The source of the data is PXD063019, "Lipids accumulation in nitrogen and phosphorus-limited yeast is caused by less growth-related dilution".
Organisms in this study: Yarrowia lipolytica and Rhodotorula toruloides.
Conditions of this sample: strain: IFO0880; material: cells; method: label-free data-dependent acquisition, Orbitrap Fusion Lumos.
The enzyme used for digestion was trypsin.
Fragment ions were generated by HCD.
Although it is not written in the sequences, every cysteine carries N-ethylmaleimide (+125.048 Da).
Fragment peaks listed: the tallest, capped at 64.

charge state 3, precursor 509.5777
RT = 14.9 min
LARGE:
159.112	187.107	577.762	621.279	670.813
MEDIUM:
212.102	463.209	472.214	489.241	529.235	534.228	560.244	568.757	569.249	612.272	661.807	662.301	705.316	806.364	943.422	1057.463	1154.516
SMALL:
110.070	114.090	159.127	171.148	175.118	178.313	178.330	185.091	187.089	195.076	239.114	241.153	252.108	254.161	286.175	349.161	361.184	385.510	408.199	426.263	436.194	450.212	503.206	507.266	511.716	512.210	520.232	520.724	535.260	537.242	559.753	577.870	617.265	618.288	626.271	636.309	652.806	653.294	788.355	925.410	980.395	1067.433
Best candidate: SVVSPNHTSEQGER
ID confidence: 99%
Could also be: none in contention
Modifications: none
Molecular formula: C61H99N21O25
Theoretical neutral mass: 1525.7121 Da
Precursor error: -0.5 ppm
Intensity explained: 90%
Backbone bonds with an ion: 11 of 13
Source protein: RHTO0S01e04676g1_1 (RHTO0S_01e04676g, A0A061ADN6)
Location: 10-23
Organism: Rhodotorula toruloides
Peaks accounted for: H immonium 110.070, a2 159.112, y1 175.118, internal-SP 185.091, b2 187.107, internal-PN 212.102, internal-HT 239.114, internal-NH 252.108, b3 286.175, internal-PNH 349.161, y3 361.184, internal-SPNH 436.194, internal-PNHT 450.212, y8-H2O++ 463.209, y8++ 472.214, y4 489.241, y9-H2O++ 520.232, y9-NH3++ 520.724, y9++ 529.235, internal-PNHTS 537.242, y10-H2O++ 568.757, y10-NH3++ 569.249, y10++ 577.762, y11-H2O++ 612.272, y5 618.288, y11++ 621.279, y12-H2O++ 661.807, y12-NH3++ 662.301, y12++ 670.813, y6 705.316, y7-H2O 788.355, y7 806.364, y8-H2O 925.410, y8 943.422, y9 1057.463, y10 1154.516